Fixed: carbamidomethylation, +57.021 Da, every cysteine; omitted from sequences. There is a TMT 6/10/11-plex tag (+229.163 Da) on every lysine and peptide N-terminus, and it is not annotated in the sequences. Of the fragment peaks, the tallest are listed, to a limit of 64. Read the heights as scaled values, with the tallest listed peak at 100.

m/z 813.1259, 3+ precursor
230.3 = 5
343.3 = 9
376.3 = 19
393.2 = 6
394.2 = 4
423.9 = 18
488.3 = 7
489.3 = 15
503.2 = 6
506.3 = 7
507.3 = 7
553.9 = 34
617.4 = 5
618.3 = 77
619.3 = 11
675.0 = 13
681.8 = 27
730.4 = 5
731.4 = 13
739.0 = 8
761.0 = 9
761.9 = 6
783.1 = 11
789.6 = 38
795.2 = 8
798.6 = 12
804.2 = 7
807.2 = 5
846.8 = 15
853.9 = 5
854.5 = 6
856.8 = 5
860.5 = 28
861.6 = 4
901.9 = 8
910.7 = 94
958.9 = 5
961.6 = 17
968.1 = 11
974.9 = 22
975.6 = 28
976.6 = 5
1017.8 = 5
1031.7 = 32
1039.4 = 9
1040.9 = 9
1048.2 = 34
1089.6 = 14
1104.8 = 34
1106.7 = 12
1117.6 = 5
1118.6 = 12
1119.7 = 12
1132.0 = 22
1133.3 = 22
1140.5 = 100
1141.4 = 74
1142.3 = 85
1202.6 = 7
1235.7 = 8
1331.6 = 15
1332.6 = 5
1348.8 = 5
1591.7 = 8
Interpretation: LCDLETQLEMEKLK
Chance of being right: 0.99
Mods: only the fixed ones
Formula: C98[13C]12H188N21[15N]3O32S2
Intensity explained: 51%
Taxon: Saccharomyces cerevisiae
Observed mass: 2436.356 Da
Order not fixed by the main ion series: none
Ions assigned:
230.3 = 5 <none>
343.3 = 9 <b1>
376.3 = 19 <y1>
393.2 = 6 <none>
394.2 = 4 <none>
423.9 = 18 <y3 2+>
488.3 = 7 <y4 2+>
489.3 = 15 <y2>
503.2 = 6 <b2>
506.3 = 7 <none>
507.3 = 7 <none>
553.9 = 34 <y5 2+>
617.4 = 5 <none>
618.3 = 77 <b3>
619.3 = 11 <b3 isotope>
675.0 = 13 <y7 2+>
681.8 = 27 <none>
730.4 = 5 <none>
731.4 = 13 <b4>
739.0 = 8 <y8 2+>
761.0 = 9 <none>
761.9 = 6 <none>
783.1 = 11 <none>
789.6 = 38 <y9 2+>
795.2 = 8 <none>
798.6 = 12 <none>
804.2 = 7 <none>
807.2 = 5 <none>
846.8 = 15 <y3>
853.9 = 5 <y10 2+>
854.5 = 6 <none>
856.8 = 5 <none>
860.5 = 28 <b5>
861.6 = 4 <b5 isotope>
901.9 = 8 <none>
910.7 = 94 <y11 2+>
958.9 = 5 <none>
961.6 = 17 <b6>
968.1 = 11 <y12 2+>
974.9 = 22 <b12 2+>
975.6 = 28 <none>
976.6 = 5 <none>
1017.8 = 5 <none>
1031.7 = 32 <b13 2+>
1039.4 = 9 <none>
1040.9 = 9 <none>
1048.2 = 34 <y13 2+>
1089.6 = 14 <b7>
1104.8 = 34 <none>
1106.7 = 12 <y5>
1117.6 = 5 <none>
1118.6 = 12 <none>
1119.7 = 12 <none>
1132.0 = 22 <none>
1133.3 = 22 <none>
1140.5 = 100 <none>
1141.4 = 74 <none>
1142.3 = 85 <none>
1202.6 = 7 <b8>
1235.7 = 8 <y6>
1331.6 = 15 <b9>
1332.6 = 5 <b9 isotope>
1348.8 = 5 <y7>
1591.7 = 8 <b11>

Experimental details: The sample was prepared from Saccharomyces cerevisiae. Reduction (TCEP), alkylation (iodoacetamide), chloroform-methanol cleanup, trypsin digestion, Sep-Pak desalting, TMT 2-plex labelling, basic-pH C18 fractionation into super-fractions, nano-LC C18 on Orbitrap Fusion/Lumos with CID MS2 ion trap and SPS-HCD MS3 (multinotch). The sample: run type: fraction series; method: TMT 2-plex, multinotch SPS-MS3, Orbitrap Fusion; fraction: super-fraction 6. Fragment m/z values are accurate only to about 0.5.